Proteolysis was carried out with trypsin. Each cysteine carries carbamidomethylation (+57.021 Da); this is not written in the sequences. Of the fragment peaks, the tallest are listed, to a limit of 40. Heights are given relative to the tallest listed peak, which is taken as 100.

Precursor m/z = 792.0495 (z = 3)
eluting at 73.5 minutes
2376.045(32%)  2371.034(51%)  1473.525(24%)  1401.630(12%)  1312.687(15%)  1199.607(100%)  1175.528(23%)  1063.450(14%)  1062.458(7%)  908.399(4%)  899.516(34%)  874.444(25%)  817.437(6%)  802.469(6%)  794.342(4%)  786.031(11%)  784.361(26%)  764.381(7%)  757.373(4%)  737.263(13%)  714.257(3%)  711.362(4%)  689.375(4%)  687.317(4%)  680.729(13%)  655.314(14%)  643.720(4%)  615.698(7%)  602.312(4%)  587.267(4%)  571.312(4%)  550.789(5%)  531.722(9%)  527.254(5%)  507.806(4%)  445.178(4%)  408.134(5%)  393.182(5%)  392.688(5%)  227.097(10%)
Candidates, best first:
1. HFELQEYDLPEVGDDDILVK [90%]
PTMs: none | Molecular formula: C107H160N24O37 | Calculated mass: 2373.1376 Da | Error: -4.6 ppm | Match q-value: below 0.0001
Assigned peaks: 392.688 (b6++) | 408.134 (internal-EYD) | 527.254 (b4+) | 531.722 (b8++) | 655.314 (b5+) | 784.361 (b6+) | 786.031 (parent-H2O+++) | 817.437 (y7+) | 874.444 (y8+) | 1062.458 (b8+) | 1175.528 (b9+) | 1199.607 (y11+) | 1312.687 (y12+) | 1401.630 (b11+)